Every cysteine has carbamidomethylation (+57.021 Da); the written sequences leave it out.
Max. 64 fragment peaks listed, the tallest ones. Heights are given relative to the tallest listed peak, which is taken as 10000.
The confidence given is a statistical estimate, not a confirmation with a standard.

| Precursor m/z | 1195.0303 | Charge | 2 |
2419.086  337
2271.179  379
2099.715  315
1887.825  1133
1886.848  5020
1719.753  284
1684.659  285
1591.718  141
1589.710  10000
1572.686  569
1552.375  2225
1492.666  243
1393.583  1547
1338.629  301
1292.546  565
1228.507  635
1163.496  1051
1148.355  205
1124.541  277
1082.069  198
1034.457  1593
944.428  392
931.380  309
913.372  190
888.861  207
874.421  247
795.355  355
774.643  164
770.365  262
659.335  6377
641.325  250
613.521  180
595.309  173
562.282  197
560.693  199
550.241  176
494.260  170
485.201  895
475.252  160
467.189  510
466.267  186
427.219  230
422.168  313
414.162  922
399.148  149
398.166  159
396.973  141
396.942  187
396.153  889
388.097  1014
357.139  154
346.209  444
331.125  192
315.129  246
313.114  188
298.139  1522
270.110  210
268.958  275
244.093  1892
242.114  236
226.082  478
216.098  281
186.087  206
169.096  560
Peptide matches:
1. NESTAPAEPVTEECSQPSEGAAK - confident, 99%
Modifications: only the fixed ones
Elemental formula: C96H153N27O42S
Calculated mass: 2388.0387 Da
Error: +3.1 ppm
Explained intensity: 73%
Protein: DUF1858 domain-containing protein (FUT82_08660, A0A0B7GPE6)
Neutral mass: 2388.046 Da
Identified fragments:
2419.086  337 "none"
2271.179  379 "none"
2099.715  315 "none"
1887.825  1133 "none"
1886.848  5020 "y18"
1719.753  284 "none"
1684.659  285 "none"
1591.718  141 "none"
1589.710  10000 "y15"
1572.686  569 "y15-NH3"
1552.375  2225 "none"
1492.666  243 "y14"
1393.583  1547 "y13"
1338.629  301 "none"
1292.546  565 "y12"
1228.507  635 "none"
1163.496  1051 "y11"
1148.355  205 "none"
1124.541  277 "none"
1082.069  198 "none"
1034.457  1593 "y10"
944.428  392 "none"
931.380  309 "none"
913.372  190 "none"
888.861  207 "none"
874.421  247 "y9"
795.355  355 "y15++"
774.643  164 "none"
770.365  262 "y8-NH3"
659.335  6377 "y7"
641.325  250 "y7-H2O"
613.521  180 "none"
595.309  173 "int(PAEPVT)"
562.282  197 "y6"
560.693  199 "none"
550.241  176 "none"
494.260  170 "int(PAEPV)"
485.201  895 "b5-H2O"
475.252  160 "y5"
467.189  510 "none"
466.267  186 "none"
427.219  230 "int(EPVT)"
422.168  313 "none"
414.162  922 "b4-H2O"
399.148  149 "none"
398.166  159 "none"
396.973  141 "none"
396.942  187 "none"
396.153  889 "none"
388.097  1014 "none"
357.139  154 "none"
346.209  444 "y4"
331.125  192 "b3"
315.129  246 "none"
313.114  188 "b3-H2O"
298.139  1522 "int(PAE)"
270.110  210 "none"
268.958  275 "none"
244.093  1892 "b2"
242.114  236 "none"
226.082  478 "b2-H2O"
216.098  281 "a2"
186.087  206 "none"
169.096  560 "int(AP)"

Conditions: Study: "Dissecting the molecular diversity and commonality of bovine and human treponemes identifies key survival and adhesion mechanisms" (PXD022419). Sample conditions: organism: Treponema phagedenis; material: cell pellet. The sample was digested using trypsin. What were the spectra measured on? Q Exactive.